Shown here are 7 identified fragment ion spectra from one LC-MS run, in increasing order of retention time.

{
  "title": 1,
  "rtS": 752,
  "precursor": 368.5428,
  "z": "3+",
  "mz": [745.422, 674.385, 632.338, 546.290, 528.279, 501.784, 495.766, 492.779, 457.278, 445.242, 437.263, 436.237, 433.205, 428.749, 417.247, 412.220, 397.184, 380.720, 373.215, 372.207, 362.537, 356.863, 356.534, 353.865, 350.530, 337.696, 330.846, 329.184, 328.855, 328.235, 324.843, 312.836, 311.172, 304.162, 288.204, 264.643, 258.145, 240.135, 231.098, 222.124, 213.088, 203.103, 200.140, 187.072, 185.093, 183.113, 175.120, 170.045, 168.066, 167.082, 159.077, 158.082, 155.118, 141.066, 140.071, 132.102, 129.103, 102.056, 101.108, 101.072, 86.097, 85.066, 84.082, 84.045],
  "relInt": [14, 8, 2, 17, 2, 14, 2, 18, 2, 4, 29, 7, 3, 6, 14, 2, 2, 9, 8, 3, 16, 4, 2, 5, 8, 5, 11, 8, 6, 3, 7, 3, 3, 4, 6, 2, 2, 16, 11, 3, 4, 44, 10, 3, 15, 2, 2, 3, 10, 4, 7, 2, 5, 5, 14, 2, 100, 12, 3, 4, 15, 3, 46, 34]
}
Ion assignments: 84.045 is imm(E-H2O); 84.082 is imm(K-NH3); 86.097 is imm(L/I); 101.108 is imm(K); 102.056 is imm(E); 132.102 is y1; 203.103 is a2; 213.088 is b2-H2O; 231.098 is b2; 264.643 is y4-H2O^2+; 288.204 is y2; 328.235 is int KAK; 329.184 is y5-NH3^2+; 337.696 is y5^2+; 362.537 is prec-H2O^3+; 373.215 is y6^2+; 412.220 is b4-H2O; 417.247 is y3; 428.749 is y7-NH3^2+; 437.263 is y7^2+; 457.278 is int EKAK; 492.779 is y8-H2O^2+; 501.784 is y8^2+; 528.279 is y4-H2O; 546.290 is y4; 674.385 is y5; 745.422 is y6
Rank 1: TEKAKEERL
Estimated probability: 99%
Elemental formula: C46H82N14O17; Calculated mass: 1102.5982 Da; Protein: Inner centromere protein (INCENP, Q9NQS7); Protein's organism: Homo sapiens; Order not shown by the fragments: none

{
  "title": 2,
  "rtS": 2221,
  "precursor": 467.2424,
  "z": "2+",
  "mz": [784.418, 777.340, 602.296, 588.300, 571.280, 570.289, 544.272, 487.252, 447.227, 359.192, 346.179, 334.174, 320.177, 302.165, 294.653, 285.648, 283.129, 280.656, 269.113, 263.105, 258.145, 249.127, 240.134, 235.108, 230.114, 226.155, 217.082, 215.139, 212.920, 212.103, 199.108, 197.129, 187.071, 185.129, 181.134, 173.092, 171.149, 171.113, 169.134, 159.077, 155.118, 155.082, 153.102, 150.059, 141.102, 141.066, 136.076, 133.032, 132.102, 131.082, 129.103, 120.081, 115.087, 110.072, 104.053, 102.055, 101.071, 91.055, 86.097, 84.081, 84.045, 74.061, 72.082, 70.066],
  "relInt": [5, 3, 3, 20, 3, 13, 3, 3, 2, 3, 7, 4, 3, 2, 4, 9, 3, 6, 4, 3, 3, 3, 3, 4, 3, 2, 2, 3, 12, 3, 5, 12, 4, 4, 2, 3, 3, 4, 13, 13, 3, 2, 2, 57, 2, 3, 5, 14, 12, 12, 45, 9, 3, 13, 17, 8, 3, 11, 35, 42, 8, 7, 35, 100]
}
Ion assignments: 70.066 is imm(P); 72.082 is imm(V); 74.061 is imm(T); 84.045 is imm(E-H2O); 84.081 is imm(K-NH3); 101.071 is imm(Q); 102.055 is imm(E); 104.053 is imm(M); 150.059 is y1; 169.134 is int PV-CO; 171.113 is int TP-CO; 197.129 is int PV; 199.108 is int TP; 212.103 is int TQ-H2O; 230.114 is int TQ; 240.134 is b2-H2O; 249.127 is y2; 258.145 is b2; 285.648 is b5-H2O^2+; 294.653 is b5^2+; 334.174 is b6-H2O^2+; 346.179 is y3; 359.192 is b3; 447.227 is y4; 487.252 is b4; 570.289 is b5-H2O; 588.300 is b5; 784.418 is b7
Rank 1: KETQTPVM
Estimated probability: 99%
Elemental formula: C39H68N10O14S; Calculated mass: 932.4637 Da; Protein: Cytoplasmic dynein 1 intermediate chain 2 (DYNC1I2, Q13409); Protein's organism: Homo sapiens; Order not shown by the fragments: K1-E2

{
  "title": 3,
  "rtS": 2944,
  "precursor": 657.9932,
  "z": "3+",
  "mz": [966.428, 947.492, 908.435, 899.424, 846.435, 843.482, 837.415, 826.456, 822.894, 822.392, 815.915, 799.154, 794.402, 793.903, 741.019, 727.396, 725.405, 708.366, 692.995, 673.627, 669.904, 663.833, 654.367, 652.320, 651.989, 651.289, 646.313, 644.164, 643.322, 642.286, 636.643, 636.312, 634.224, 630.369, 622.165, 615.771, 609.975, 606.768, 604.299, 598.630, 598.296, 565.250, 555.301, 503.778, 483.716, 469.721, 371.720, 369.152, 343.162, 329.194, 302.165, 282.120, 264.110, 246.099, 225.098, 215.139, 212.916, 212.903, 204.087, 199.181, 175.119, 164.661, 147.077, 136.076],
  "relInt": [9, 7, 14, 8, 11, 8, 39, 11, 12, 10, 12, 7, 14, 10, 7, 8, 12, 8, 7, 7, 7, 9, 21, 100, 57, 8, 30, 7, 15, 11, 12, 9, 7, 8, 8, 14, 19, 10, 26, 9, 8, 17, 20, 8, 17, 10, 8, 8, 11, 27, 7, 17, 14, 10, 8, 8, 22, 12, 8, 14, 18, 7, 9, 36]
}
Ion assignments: 136.076 is imm(Y); 175.119 is y1; 225.098 is int SH; 264.110 is b3-H2O; 282.120 is b3; 329.194 is y3; 369.152 is b4; 483.716 is b8^2+; 503.778 is y9^2+; 555.301 is y5-NH3; 609.975 is y15^3+; 642.286 is b11-H2O^2+; 651.289 is b11^2+; 651.989 is prec-H2O^3+; 652.320 is prec-NH3^3+; 654.367 is y6-NH3; 793.903 is y13-NH3^2+; 794.402 is y13-NH3^2+ M+1; 822.392 is b14^2+; 822.894 is b14^2+ M+1; 837.415 is y14-NH3^2+; 899.424 is b16^2+; 966.428 is b8
Rank 1: GSHSMRYFFTSVSRPGR
Estimated probability: 90%
Elemental formula: C86H130N28O24S; Calculated mass: 1970.9533 Da; Protein: HLA class I histocompatibility antigen, A alpha chain (HLA-A, P04439); Protein's organism: Homo sapiens; Order not shown by the fragments: G1-S2, M5-F8, F9-S11, V12-R14, P15-G16

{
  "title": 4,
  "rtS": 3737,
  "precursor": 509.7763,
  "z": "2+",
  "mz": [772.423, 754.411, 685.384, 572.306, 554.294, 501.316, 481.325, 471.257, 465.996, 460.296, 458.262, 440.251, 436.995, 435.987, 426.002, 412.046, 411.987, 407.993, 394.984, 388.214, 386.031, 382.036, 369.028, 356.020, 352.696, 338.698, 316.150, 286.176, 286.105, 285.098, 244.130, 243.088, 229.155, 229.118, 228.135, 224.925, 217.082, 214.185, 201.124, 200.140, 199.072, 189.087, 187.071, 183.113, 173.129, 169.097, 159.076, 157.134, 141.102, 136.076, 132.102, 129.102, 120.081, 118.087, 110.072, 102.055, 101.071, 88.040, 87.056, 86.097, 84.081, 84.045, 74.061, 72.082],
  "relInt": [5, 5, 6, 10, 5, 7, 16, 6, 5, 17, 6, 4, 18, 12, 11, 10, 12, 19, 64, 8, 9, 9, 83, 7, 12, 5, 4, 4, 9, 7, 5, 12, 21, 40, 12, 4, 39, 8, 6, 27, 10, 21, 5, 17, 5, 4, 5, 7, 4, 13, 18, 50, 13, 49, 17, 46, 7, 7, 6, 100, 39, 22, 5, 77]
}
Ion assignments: 72.082 is imm(V); 74.061 is imm(T); 84.045 is imm(E-H2O); 84.081 is imm(K-NH3); 86.097 is imm(L/I); 87.056 is a1; 88.040 is imm(D); 102.055 is imm(E); 118.087 is y1; 200.140 is a2; 228.135 is b2; 229.118 is y2-H2O; 316.150 is y3-H2O; 458.262 is int LKDT; 471.257 is b4; 554.294 is b5-H2O; 572.306 is b5; 685.384 is b6; 754.411 is b7-H2O; 772.423 is b7
Rank 1: NLKDTISEV
Estimated probability: 99%
Elemental formula: C43H75N11O17; Calculated mass: 1017.5342 Da; Protein: Fanconi anemia group M protein (FANCM, Q8IYD8); Protein's organism: Homo sapiens; Order not shown by the fragments: N1-L2, K3-D4

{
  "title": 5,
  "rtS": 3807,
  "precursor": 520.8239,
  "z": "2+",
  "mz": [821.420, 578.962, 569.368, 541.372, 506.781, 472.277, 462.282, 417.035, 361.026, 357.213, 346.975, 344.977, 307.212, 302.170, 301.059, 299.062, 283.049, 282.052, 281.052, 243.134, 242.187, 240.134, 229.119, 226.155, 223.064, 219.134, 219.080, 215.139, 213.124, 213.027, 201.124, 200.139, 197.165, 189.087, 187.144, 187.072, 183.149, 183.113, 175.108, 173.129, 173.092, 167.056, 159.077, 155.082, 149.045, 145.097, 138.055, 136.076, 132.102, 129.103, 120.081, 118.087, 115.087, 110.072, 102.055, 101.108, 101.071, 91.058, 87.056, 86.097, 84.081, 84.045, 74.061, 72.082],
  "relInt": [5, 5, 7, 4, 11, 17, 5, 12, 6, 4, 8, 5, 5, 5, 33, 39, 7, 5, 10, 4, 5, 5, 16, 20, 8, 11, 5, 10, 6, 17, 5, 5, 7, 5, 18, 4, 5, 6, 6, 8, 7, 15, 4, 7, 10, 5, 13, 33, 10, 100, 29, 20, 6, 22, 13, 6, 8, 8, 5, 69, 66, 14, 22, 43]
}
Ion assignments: 72.082 is imm(V); 84.045 is imm(E-H2O); 84.081 is imm(K-NH3); 86.097 is imm(L/I); 101.108 is a1; 102.055 is imm(E); 118.087 is y1; 229.119 is y2-H2O; 242.187 is b2; 357.213 is b3; 462.282 is b8^2+; 472.277 is y4; 541.372 is a5; 569.368 is b5
Rank 1: KIDLVPKEV
Estimated probability: 95%
Elemental formula: C48H85N11O14; Calculated mass: 1039.6277 Da; Protein: Guanine nucleotide-binding protein-like 3-like protein (GNL3L, Q9NVN8); Protein's organism: Homo sapiens; Order not shown by the fragments: K1-I2, L4-V5, P6-E8

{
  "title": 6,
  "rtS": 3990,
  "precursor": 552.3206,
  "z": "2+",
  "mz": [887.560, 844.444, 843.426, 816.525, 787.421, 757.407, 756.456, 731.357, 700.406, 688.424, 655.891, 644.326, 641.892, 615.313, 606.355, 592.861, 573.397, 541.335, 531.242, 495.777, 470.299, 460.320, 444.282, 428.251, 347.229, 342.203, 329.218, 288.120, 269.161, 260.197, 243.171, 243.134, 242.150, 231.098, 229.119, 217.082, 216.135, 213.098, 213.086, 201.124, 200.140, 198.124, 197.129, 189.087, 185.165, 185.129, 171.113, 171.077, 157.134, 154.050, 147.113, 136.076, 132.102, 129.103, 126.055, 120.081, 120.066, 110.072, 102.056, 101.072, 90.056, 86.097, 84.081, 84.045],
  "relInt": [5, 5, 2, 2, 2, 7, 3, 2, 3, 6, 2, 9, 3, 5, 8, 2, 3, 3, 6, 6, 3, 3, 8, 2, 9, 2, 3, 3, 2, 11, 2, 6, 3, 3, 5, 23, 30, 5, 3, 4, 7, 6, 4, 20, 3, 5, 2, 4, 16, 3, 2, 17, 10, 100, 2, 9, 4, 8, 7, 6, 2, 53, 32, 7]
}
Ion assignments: 84.045 is imm(E-H2O); 84.081 is imm(K-NH3); 86.097 is imm(L/I); 102.056 is imm(E); 132.102 is y1; 189.087 is a2; 217.082 is b2; 243.171 is y2-NH3; 260.197 is y2; 288.120 is b3; 329.218 is y3-H2O; 342.203 is int DLI; 347.229 is y3; 428.251 is int AKDL; 444.282 is y8^2+; 470.299 is int KDLI; 531.242 is b5; 573.397 is y5; 644.326 is b6; 688.424 is y6; 757.407 is b7; 816.525 is y7; 844.444 is b8; 887.560 is y8
Rank 1: SEAKDLISKL
Estimated probability: 99%
Elemental formula: C48H86N12O17; Calculated mass: 1102.6234 Da; Protein: MAP kinase-interacting serine/threonine-protein kinase 1 (MKNK1, Q9BUB5); Protein's organism: Homo sapiens; Order not shown by the fragments: S1-E2

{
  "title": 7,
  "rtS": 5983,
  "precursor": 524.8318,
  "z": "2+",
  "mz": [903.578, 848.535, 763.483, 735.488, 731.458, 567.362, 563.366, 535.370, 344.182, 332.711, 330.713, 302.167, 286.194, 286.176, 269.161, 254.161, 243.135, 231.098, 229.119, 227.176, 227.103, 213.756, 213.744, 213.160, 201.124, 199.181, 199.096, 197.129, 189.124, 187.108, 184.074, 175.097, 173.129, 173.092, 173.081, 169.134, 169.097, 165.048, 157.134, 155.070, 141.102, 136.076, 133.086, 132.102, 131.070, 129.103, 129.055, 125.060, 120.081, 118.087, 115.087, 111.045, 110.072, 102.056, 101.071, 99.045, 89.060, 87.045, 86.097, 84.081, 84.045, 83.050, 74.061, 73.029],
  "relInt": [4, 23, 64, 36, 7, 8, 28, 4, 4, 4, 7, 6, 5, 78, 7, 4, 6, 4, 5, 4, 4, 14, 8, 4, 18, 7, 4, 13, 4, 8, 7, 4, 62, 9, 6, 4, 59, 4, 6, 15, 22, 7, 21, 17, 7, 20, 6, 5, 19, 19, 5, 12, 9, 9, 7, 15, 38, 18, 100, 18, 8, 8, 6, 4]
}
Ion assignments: 86.097 is imm(L/I); 118.087 is y1; 173.129 is a2; 189.124 is y2; 201.124 is b2; 286.176 is y3; 332.711 is b6^2+; 563.366 is int PRLPV; 567.362 is b5; 735.488 is a7; 763.483 is b7; 848.535 is y8
Rank 1: SLPRLPVPAV
Estimated probability: 99%
Elemental formula: C49H85N13O12; Calculated mass: 1047.6441 Da; Protein: Carnitine O-palmitoyltransferase 1, liver isoform (CPT1A, P50416); Protein's organism: Homo sapiens; Order not shown by the fragments: S1-L2, P3-L5

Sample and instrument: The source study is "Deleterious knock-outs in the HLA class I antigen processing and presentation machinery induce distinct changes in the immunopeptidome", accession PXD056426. Source organism: Homo sapiens. Sample conditions: strain: HAP1; material: cultured cells; extract: HLA class I immunopeptides (W6/32 immunoprecipitation). Was there a digestion step? No, the peptides were measured without protease treatment. The instrument was Q Exactive HF, and the fragmentation method was HCD.